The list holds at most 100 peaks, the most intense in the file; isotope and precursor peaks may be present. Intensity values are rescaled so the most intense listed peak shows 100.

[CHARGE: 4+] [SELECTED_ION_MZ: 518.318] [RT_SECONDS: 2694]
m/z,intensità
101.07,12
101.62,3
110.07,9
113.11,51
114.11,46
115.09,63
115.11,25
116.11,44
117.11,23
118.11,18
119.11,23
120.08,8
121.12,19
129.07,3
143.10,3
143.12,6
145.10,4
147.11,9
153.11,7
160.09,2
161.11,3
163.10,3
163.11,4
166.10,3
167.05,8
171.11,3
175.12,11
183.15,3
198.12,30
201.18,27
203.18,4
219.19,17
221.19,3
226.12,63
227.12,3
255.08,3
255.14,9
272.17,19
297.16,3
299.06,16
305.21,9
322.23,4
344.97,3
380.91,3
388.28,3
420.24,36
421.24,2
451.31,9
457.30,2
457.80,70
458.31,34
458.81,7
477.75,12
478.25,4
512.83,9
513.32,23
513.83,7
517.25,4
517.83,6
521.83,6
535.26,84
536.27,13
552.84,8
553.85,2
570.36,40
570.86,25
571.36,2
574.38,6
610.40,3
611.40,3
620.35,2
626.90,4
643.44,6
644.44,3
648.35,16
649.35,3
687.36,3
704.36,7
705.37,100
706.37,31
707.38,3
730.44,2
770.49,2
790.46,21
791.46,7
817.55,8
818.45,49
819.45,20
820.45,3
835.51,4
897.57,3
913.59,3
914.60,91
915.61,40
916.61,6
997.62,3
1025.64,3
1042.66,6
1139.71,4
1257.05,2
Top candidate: [iTRAQ8plex]-DDLGLLPQPLK[iTRAQ8plex]PR, probability 99%
Modifications: an iTRAQ 8-plex tag on the N-terminus and an iTRAQ 8-plex tag on K11
Calculated monoisotopic mass: 2069.2458 Da
Intensity explained: 79%
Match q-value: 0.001
Source protein: DUF6815 domain-containing protein (PCOR1329_LOCUS55103, A0ABN9V6D5)
Protein positions: 134-146
Precursor neutral mass: 2069.243 Da
Assignments: Q immonium (101.07), reporter (113.11), reporter (114.11), reporter (115.11), reporter (116.11), reporter (117.11), reporter (118.11), reporter (119.11), reporter (121.12), internal LG-CO (143.12), internal LG (171.11), y1 (175.12), internal PQ-CO (198.12), internal PQ (226.12), internal PQ M+1 (227.12), y2-NH3 (255.14), y2 (272.17), whole tag (305.21), b1 (420.24), b1 M+1 (421.24), y5++ (457.80), y5++ M+1 (458.31), y5++ M+2 (458.81), y6-NH3++ (513.32), y6-NH3++ M+1 (513.83), y6++ (521.83), b2 (535.26), b2 M+1 (536.27), y7++ (570.36), y7++ M+1 (570.86), y7++ M+2 (571.36), a3 (620.35), y8++ (626.90), internal PLK[iTRAQ8plex] (643.44), internal PLK[iTRAQ8plex] M+1 (644.44), b3 (648.35), b3 M+1 (649.35), b4-H2O (687.36), b4 (705.37), b4 M+1 (706.37), b4 M+2 (707.38), a5 (790.46), a5 M+1 (791.46), y4 (817.55), b5 (818.45), b5 M+1 (819.45), b5 M+2 (820.45), y5-NH3 (897.57), y5 (914.60), y5 M+1 (915.61), y5 M+2 (916.61), y6-NH3 (1025.64), y6 (1042.66), y7 (1139.71)

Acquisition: Sampled organism(s): Prorocentrum donghaiense. The study asks how temperature changes the proteome of the marine dinoflagellate Prorocentrum donghaiense. Cultures were acclimated semi-continuously at 19, 22, 25 and 28 °C, and two biological replicates per temperature were combined in one iTRAQ 8-plex set that was fractionated before LC-MS/MS. The sample: material: cells; medium: K medium in filtered seawater (30 psu); itraq mix: 19, 22, 25 and 28 °C, two biological replicates each. Digestion protease: trypsin. The mass spectrometer used was Q Exactive, with HCD as the fragmentation method.